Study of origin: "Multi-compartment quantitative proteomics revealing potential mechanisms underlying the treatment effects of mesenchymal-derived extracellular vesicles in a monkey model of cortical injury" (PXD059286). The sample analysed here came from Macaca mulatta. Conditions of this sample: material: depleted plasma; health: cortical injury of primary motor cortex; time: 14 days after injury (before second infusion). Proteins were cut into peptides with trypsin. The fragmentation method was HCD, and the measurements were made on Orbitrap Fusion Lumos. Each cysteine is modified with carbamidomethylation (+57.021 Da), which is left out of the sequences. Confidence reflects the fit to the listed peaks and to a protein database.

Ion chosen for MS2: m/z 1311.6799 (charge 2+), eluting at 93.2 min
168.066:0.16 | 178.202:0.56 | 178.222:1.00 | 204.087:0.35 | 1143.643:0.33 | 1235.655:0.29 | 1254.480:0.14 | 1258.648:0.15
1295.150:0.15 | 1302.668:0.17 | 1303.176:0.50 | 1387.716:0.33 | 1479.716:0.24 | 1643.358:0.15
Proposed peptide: ASHLGLARSNLDEDIIAEENIVSR, probability 60%
Measured neutral mass: 2621.345 Da
Matched peaks:
m/z 1303.176: prec-17^2
m/z 1387.716: y12
m/z 1143.643: y10
m/z 1235.655: b12
m/z 1479.716: b14
m/z 1302.668: prec-18^2
m/z 1258.648: y11